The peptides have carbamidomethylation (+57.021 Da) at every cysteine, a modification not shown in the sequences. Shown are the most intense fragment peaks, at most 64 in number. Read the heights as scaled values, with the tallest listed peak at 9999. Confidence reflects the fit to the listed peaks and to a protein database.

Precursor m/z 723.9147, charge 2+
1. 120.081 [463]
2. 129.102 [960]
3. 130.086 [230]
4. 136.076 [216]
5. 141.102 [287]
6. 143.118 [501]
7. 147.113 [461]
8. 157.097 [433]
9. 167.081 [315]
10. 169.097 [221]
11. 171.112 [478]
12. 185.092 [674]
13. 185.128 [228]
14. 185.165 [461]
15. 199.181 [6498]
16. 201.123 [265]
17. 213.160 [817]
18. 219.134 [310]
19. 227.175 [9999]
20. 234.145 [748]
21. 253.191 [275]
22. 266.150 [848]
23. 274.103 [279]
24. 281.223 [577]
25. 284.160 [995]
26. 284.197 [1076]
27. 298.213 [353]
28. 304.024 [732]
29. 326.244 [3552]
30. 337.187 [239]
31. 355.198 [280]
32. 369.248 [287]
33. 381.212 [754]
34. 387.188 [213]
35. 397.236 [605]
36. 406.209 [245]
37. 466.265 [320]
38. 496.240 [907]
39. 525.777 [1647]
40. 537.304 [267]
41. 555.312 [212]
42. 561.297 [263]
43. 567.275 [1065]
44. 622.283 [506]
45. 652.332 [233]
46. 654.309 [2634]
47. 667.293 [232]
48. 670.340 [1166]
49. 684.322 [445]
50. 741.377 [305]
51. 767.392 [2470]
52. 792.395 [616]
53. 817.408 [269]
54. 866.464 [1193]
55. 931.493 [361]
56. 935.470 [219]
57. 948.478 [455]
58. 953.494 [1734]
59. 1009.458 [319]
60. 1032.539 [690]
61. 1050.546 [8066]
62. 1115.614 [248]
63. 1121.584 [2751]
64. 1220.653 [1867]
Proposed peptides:
- ILVAPSVLSADFSK - secure
Modified residues: none
Theoretical neutral mass: 1445.8130 Da
Bonds covered: 12 of 13
Neutral mass: 1445.815 Da
Labelled peaks: 227.175 is b2; 1050.546 is y10; 199.181 is a2; 326.244 is b3; 1121.584 is y11; 654.309 is y6; 767.392 is y7; 1220.653 is y12; 953.494 is y9; 525.777 is y10++; 866.464 is y8; 284.197 is internal-LVA; 567.275 is y5; 284.160 is internal-PSV; 129.102 is y1-H2O; 496.240 is y4; 266.150 is internal-PSV-H2O; 213.160 is internal-LV; 381.212 is y3; 234.145 is y2; 1032.539 is y10-H2O; 185.092 is internal-PS; 143.118 is internal-VA-CO; 171.112 is internal-VA; 120.081 is Imm-F; 147.113 is y1; 185.165 is internal-LV-CO; 157.097 is internal-PS-CO; 167.081 is internal-PS-H2O; 141.102 is internal-AP-CO; 355.198 is internal-VAPS; 274.103 is internal-SAD; 201.123 is internal-LS; 561.297 is y11++; 130.086 is y1-NH3; 169.097 is internal-AP; 387.188 is internal-LSAD; 555.312 is internal-PSVLSA

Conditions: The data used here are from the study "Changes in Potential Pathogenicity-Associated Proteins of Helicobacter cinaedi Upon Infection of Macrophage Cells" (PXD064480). The material is from Helicobacter cinaedi CCUG 18818 = ATCC BAA-847. Sample conditions: strain: ATCC BAA-847. Cleaved with trypsin. Spectra from Q Exactive HF.